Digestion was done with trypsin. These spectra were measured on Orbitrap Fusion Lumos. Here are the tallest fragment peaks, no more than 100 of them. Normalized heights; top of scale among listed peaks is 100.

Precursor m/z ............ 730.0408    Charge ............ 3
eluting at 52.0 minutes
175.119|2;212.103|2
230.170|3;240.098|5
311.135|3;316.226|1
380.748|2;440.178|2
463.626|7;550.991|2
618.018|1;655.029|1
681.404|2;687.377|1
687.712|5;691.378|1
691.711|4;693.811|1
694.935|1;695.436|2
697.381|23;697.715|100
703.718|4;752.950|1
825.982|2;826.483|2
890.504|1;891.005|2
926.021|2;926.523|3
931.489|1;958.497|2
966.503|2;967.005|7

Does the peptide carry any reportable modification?
Yes. The peptide carries the following: acetylation on the N-terminus, phosphorylation on S1, a TMT 6/10/11-plex tag on K7 and a TMT 6/10/11-plex tag on K13.

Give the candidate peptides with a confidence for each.
(+42.01)-S(+79.97)QAEFDK(+229.16)AAEEVK(+229.16)R, almost certain

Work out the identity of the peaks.
| m/z | ion |
|---|---|
| 697.381 | precursor-H3PO4+++ |
| 240.098 | b2-H3PO4+ |
| 230.170 | tag ion |
| 926.523 | y12++ isotope |
| 311.135 | b3-H3PO4+ |
| 826.483 | y10++ isotope |
| 891.005 | y11++ isotope |
| 175.119 | y1+ |
| 380.748 | y4++ |
| 695.436 | y8++ isotope |
| 440.178 | b4-H3PO4+ |
| 926.021 | y12++ |
| 825.982 | y10++ |
| 316.226 | y3++ |
| 694.935 | y8++ |
| 890.504 | y11++ |

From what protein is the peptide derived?
Acyl-CoA-binding protein (Dbi, P31786), residues 2 to 15.